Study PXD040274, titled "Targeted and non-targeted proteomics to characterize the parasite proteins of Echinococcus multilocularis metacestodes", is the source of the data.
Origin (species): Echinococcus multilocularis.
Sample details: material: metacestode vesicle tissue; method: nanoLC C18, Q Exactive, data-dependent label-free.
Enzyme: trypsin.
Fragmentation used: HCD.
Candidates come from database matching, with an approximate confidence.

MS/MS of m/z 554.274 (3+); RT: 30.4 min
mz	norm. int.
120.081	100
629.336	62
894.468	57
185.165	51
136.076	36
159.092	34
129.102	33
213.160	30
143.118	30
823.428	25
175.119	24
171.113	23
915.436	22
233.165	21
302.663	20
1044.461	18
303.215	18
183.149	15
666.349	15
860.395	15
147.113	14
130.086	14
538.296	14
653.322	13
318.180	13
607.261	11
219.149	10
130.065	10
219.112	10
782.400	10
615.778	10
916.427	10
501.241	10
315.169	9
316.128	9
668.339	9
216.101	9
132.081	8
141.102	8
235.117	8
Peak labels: 120.08: imm(F); 629.34: y5; 159.09: imm(W); 129.10: y1-18; 143.12: a2; 171.11: b2; 915.44: y8; 1044.46: y9; 303.22: y2; 147.11: y1; 130.09: y1-17; 318.18: b3; 607.26: y10-17(2+); 219.11: int. AF; 615.78: y10(2+); 315.17: y5(2+); 316.13: int. WE
Putative IDs:
* VAFLWEGNDPNDRK, 0.99
Modified residues: none
Chemical formula: C74H109N21O23
Calculated monoisotopic mass: 1659.8005 Da
Matched intensity: 50%
Backbone bonds with an ion: 8 of 13
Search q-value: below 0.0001
Source protein: Acetyl-coenzyme A synthetase (EmuJ_000817300, A0A068YEE1)
Position in protein: 99-112
Precursor neutral mass: 1659.800 Da